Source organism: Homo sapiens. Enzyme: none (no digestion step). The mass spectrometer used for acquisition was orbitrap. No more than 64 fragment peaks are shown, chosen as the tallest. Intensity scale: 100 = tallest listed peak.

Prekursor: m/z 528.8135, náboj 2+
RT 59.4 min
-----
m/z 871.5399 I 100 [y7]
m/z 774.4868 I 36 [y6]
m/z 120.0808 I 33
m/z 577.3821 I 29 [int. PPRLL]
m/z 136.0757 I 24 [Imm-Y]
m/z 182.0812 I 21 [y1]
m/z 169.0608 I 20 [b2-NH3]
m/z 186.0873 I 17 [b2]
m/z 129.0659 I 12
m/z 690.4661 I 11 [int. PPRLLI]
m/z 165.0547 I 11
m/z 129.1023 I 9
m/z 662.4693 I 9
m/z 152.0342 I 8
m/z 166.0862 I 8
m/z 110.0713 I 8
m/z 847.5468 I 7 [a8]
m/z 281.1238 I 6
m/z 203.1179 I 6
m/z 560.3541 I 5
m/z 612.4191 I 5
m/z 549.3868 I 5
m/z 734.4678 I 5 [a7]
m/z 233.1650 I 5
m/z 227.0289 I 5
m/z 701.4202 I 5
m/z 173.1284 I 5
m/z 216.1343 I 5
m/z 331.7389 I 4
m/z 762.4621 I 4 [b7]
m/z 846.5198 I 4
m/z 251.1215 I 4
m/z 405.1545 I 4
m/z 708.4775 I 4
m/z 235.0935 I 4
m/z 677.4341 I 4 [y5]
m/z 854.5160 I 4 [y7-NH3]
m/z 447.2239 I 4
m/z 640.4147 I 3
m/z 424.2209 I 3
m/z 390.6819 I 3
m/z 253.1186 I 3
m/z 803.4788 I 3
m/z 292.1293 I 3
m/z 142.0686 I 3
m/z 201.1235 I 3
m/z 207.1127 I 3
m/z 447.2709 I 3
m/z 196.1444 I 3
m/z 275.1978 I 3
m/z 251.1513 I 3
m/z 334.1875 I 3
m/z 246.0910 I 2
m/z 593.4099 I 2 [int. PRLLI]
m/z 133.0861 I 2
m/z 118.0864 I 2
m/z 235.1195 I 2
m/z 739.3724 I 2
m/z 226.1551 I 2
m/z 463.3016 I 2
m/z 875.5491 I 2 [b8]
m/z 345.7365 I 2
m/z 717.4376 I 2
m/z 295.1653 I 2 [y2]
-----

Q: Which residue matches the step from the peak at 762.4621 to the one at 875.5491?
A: It works out to 113.0870, which fits leucine or isoleucine (L/I) (residue mass 113.0841).

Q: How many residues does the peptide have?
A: Its length is 9 residues.

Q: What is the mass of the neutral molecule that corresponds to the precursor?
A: 1055.612 Da, found by subtracting 1.00728 from the m/z and multiplying the difference by 2.

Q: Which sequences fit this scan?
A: GQPPRLLIY
Match confidence: near certain

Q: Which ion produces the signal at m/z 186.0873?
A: The ion b2 gives the peak at m/z 186.0873; it corresponds to the first 2 residues (GQ), charge 1+.

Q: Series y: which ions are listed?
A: y1, y2, y5, y6 and y7.

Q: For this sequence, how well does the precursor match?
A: The theoretical m/z is 528.8137, which gives an error of -0.3 ppm.